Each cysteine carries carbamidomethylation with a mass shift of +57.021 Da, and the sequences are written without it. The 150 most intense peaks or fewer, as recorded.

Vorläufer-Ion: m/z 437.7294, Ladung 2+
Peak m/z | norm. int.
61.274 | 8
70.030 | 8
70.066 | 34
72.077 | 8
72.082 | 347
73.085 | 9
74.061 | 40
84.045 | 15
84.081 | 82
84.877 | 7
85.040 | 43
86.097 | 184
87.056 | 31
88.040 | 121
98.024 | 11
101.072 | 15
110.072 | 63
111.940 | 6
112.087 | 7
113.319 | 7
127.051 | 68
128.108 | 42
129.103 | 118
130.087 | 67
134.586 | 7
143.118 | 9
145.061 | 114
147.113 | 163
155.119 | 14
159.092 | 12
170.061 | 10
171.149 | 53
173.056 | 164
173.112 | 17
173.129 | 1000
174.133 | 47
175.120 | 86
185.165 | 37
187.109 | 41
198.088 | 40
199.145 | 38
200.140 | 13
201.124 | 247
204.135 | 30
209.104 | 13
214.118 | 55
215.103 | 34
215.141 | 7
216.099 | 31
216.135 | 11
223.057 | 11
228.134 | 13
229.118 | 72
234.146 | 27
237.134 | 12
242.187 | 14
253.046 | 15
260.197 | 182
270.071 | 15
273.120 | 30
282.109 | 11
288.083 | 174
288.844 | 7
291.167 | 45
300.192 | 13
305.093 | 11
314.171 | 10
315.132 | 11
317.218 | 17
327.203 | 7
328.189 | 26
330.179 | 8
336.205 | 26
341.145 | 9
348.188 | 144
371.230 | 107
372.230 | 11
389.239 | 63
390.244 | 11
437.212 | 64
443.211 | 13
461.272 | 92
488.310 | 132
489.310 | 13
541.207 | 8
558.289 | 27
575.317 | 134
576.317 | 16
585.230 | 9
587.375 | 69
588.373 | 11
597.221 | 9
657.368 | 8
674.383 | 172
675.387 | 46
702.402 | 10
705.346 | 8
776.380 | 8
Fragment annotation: 147.113 y1; 260.197 y2; 389.239 y3; 488.310 y4; 587.375 y5; 702.402 y6; 173.056 b2; 288.083 b3; 129.103 y1-H2O; 130.087 y1-NH3; 242.187 y2-H2O; 371.230 y3-H2O; 270.071 b3-H2O; 88.040 a1; 145.061 a2; 314.171 int(DVV); 328.189 int(VVE); 443.211 int(DVVE); 72.082 imm(V); 84.045 imm(E-H2O); 84.081 imm(K-NH3); 86.097 imm(L/I); 73.085 imm(V) isotope; 372.230 y3-H2O isotope; 390.244 y3 isotope; 489.310 y4 isotope; 588.373 y5 isotope
Top hit: DGDVVELK 99%
PTMs: none | Calculated monoisotopic mass: 873.4444 Da | Error: -0.1 ppm | Share of listed intensity explained: 40% | Bonds covered: 6 of 7 | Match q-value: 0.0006 | Protein's organism: Sordaria macrospora | Precursor neutral mass: 873.444 Da | Stretches of unproven order: D1-G2

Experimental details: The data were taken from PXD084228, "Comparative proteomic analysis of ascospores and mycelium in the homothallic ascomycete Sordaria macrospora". Sample species: Sordaria macrospora. Sample conditions: genotype: wild type; medium: SWG medium. Cleaved with trypsin. Spectra were acquired by HCD fragmentation; the instrument was Q Exactive HF.